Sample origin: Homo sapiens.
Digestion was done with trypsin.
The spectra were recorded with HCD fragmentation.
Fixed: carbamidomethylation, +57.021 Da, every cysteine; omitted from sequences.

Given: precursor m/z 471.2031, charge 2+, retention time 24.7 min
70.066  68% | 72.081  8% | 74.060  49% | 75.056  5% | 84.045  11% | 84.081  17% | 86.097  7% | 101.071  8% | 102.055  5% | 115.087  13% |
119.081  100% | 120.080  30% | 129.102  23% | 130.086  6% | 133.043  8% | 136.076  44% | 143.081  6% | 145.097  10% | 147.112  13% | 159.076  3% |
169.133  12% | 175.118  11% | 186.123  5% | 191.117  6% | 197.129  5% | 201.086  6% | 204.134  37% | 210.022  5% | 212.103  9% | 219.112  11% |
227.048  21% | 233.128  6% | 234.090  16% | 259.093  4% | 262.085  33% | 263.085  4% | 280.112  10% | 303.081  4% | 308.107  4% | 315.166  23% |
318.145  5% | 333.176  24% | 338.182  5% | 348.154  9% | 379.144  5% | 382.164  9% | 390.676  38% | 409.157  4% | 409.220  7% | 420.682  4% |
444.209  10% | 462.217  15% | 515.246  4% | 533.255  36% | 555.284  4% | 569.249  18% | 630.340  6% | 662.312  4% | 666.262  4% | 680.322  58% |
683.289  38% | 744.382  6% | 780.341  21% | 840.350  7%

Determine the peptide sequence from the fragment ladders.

The neutral mass of the precursor (m/z 471.2031, 2+) is 940.392 Da.

The y ions, taken from the C-terminus, build up from water plus a proton (19.018):
y1 147.112: +128.094 = K
y2 204.134: +57.022 = G
y3 333.176: +129.042 = E
y4 462.217: +129.041 = E
y5 533.255: +71.038 = A
y6 680.322: +147.067 = F
y7 840.350: +160.028 = C(+57.02)
Gap between the last y ion and the whole peptide (MH+): 101.05 = T

The b-ion series, read from the N-terminus, with a start of 1.007 (one proton):
b2 262.085: +261.078 = a gap that could be C(+57.02) + T, or M(+15.99) + N
b3 409.157: +147.072 = F

The matched peptide is TCFAEEGK, calculated mass 940.396 Da.

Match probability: 99%
Peak annotations:
y1 147.112
y2 204.134
y3 333.176
y4 462.217
y5 533.255
y6 680.322
y7 840.350
y7(2+) 420.682
b2 262.085
b3 409.157
y1-H2O 129.102
y1-NH3 130.086
y2-H2O 186.123
y3-H2O 315.166
y4-H2O 444.209
y5-H2O 515.246
y6-H2O 662.312
a1 74.060
a2 234.090
internal FAE 348.154
internal CFA 379.144
Imm-E-H2O 84.045
Imm-K-NH3 84.081
Imm-E 102.055
Imm-F 120.080
Imm-C(cam) 133.043